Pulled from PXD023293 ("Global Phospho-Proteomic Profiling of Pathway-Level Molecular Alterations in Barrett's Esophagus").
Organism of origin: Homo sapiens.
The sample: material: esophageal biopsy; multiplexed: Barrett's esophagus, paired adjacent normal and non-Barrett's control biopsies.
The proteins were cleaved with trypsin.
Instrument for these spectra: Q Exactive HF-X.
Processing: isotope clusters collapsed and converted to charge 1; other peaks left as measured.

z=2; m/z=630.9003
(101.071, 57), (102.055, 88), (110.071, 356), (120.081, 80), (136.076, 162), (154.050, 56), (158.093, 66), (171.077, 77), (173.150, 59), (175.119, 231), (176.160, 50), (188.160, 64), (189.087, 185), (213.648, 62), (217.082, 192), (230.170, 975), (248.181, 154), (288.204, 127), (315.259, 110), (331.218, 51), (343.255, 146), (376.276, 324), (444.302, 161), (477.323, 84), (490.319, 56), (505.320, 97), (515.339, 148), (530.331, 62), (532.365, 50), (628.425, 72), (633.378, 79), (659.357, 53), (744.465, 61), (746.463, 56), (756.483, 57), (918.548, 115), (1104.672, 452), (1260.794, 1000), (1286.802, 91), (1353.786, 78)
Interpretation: (tmt)-LTALQEK(tmt)
Confidence in the match: firm, 99%
Lower-ranked matches: none
Modified residues: a TMT 6/10/11-plex tag on the N-terminus and a TMT 6/10/11-plex tag on K7; Chemical formula: C51[13C]8H103N11[15N]2O16; Calculated monoisotopic mass: 1259.7855 Da; Mass error: +0.4 ppm; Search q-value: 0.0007; Taxon: Homo sapiens; Precursor neutral mass: 1259.786 Da; Residues the ladder does not order: none
Annotation: 101.071 = Q immonium, 102.055 = E immonium, 230.170 = tag ion, 315.259 = a1, 343.255 = b1, 376.276 = y1, 444.302 = b2, 505.320 = y2, 515.339 = b3, 628.425 = b4, 633.378 = y3, 746.463 = y4, 756.483 = b5, 918.548 = y6, 1260.794 = precursor